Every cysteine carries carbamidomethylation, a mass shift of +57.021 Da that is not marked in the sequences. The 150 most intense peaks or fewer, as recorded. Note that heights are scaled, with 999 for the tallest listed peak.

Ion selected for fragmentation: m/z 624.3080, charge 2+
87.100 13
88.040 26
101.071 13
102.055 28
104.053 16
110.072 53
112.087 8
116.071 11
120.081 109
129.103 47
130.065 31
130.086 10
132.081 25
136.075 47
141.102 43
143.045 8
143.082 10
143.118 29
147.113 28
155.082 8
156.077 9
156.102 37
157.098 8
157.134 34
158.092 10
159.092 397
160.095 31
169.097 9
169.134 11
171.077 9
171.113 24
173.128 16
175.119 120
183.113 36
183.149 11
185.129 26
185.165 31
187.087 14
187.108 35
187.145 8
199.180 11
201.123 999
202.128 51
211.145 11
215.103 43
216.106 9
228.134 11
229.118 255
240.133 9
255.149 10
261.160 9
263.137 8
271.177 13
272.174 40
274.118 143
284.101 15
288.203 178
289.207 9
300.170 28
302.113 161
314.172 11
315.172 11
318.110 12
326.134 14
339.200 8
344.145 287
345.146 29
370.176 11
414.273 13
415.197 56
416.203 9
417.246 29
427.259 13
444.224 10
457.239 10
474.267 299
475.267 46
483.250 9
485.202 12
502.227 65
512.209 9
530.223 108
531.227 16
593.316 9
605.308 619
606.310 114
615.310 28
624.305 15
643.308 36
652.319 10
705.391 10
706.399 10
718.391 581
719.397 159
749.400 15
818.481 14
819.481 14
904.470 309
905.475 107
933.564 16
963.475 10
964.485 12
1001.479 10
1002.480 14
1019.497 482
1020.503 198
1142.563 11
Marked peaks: 175.12 [y(1) +R], 288.20 [y(2) +I], 417.25 [y(3) +E], 474.27 [y(4) +G], 605.31 [y(5) +M], 718.39 [y(6) +L], 904.47 [y(7) +W], 1019.50 [y(8) +D], 229.12 [b(2) +DI], 344.15 [b(3) +D], 530.22 [b(4) +W], 643.31 [b(5) +L], 158.09 [y(1)-NH3], 271.18 [y(2)-NH3], 457.24 [y(4)-NH3], 444.22 [y(7)-NH3++], 1001.48 [y(8)-H2O], 326.13 [b(3)-H2O], 512.21 [b(4)-H2O], 88.04 [a(1)], 201.12 [a(2)], 502.23 [a(4)], 615.31 [a(5)], 624.31 [p++], 272.17 [WL-CO internal], 274.12 [DW-CO internal], 300.17 [WL internal], 302.11 [DW internal], 318.11 [MGE internal], 415.20 [IDW internal], 102.06 [Imm-E], 104.05 [Imm-M], 112.09 [Imm-R-NH3], 159.09 [Imm-W], 160.10 [Imm-W iso1], 202.13 [a(2) iso1], 289.21 [y(2) iso1], 345.15 [b(3) iso1], 416.20 [IDW internal iso1], 475.27 [y(4) iso1], 531.23 [b(4) iso1], 606.31 [y(5) iso1], 719.40 [y(6) iso1], 905.48 [y(7) iso1], 1020.50 [y(8) iso1]
Candidate sequences:
1. DIDWLMGEIR (prob. 99%)
Modifications: none
Chemical formula: C55H86N14O17S
Error: -0.1 ppm
Matched intensity: 84%
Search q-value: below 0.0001
Order not shown by the fragments: D1-I2

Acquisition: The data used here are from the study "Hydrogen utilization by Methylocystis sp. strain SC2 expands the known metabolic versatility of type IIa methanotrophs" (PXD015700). Sampled organism(s): Methylocystis hydrogenophila. Experimental condition: strain: SC2; material: cells. Proteins were proteolysed with trypsin. The mass spectrometer used for acquisition was Q Exactive.